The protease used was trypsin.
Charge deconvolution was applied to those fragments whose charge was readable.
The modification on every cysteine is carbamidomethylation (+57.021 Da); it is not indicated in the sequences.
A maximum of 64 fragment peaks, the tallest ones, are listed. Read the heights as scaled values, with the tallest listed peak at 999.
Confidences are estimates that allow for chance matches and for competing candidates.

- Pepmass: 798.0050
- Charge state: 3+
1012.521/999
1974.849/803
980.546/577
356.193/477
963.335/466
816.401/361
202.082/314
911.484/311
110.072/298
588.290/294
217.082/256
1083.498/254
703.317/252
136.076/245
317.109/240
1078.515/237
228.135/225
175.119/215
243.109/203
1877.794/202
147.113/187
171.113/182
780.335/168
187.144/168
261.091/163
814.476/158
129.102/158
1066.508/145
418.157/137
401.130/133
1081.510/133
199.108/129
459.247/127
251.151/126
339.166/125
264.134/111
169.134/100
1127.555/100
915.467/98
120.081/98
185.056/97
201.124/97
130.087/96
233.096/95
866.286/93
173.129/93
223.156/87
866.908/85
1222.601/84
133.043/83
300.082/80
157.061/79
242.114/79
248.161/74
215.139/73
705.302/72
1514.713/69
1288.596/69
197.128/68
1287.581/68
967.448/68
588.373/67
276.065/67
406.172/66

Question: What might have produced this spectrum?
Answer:
1. SNDTPPGSMSMCDPVIDEHFR (99%)

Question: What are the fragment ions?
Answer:
- y(8), 1012.52
- y(17), 1974.85
- y(6), 816.40
- b(2), 202.08
- H immonium, 110.07
- y(4), 588.29
- internal DT, 217.08
- y(5), 703.32
- b(3), 317.11
- y(1), 175.12
- y(16), 1877.79
- internal TP-CO, 171.11
- b(4), 418.16
- b(4)-NH3, 401.13
- internal TP, 199.11
- y(3), 459.25
- internal PPGS, 339.17
- internal PV-CO, 169.13
- y(9), 1127.56
- y(7), 915.47
- F immonium, 120.08
- b(2)-NH3, 185.06
- C(cam) immonium, 133.04
- b(3)-NH3, 300.08
- internal PGS, 242.11
- internal PV, 197.13
- y(10), 1287.58
- internal CD, 276.07

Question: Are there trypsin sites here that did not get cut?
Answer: None present.

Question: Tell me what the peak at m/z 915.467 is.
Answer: The peak at m/z 915.467 is assigned to y(7), which represents the last 7 residues (VIDEHFR), charge 1+.

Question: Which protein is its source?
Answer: SFRICE_030070 (LOC118281931, A0A2H1W4X7, Spodoptera frugiperda), residues 179 to 199; it is shared, with other genes numbering 1.

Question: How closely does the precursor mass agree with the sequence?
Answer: m/z calculated: 798.0049. Resulting error: +0.1 ppm.